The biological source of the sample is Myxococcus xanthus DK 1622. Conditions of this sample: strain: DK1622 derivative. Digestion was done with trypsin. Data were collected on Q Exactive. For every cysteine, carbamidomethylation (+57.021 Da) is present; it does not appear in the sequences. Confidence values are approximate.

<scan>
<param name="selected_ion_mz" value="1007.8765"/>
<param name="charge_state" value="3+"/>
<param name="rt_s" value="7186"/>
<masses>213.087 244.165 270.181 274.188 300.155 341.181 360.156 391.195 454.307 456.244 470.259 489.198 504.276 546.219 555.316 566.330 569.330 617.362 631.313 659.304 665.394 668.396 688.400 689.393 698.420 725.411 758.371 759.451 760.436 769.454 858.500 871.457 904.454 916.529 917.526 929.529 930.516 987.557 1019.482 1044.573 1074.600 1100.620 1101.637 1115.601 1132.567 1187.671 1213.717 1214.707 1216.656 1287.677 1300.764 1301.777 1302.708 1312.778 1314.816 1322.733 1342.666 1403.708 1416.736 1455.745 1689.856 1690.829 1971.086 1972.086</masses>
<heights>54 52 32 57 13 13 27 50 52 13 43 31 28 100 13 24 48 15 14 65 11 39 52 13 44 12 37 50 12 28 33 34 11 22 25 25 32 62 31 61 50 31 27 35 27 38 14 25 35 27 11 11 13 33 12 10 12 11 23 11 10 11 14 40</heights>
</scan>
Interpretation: GVIAEVVGPQVALVDSAEATADAVAALLSER (confidence 99%)
PTMs: none | Chemical formula: C131H221N35O46 | Theoretical neutral mass: 3020.6030 Da | Error: +1.5 ppm | Intensity explained: 33% | Bond coverage: 18 of 30 | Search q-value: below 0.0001 | Measured neutral mass: 3020.608 Da
Assigned peaks: b3 (270.181); internal AEV (300.155); y3 (391.195); b5 (470.259); y4 (504.276); b6 (569.330); y5 (617.362); b7 (668.396); y6 (688.400); b8 (725.411); y7 (759.451); y8 (858.500); y9 (929.529); y10 (1044.573); y11 (1115.601); y12 (1216.656); y13 (1287.677); y14 (1416.736); y17 (1689.856)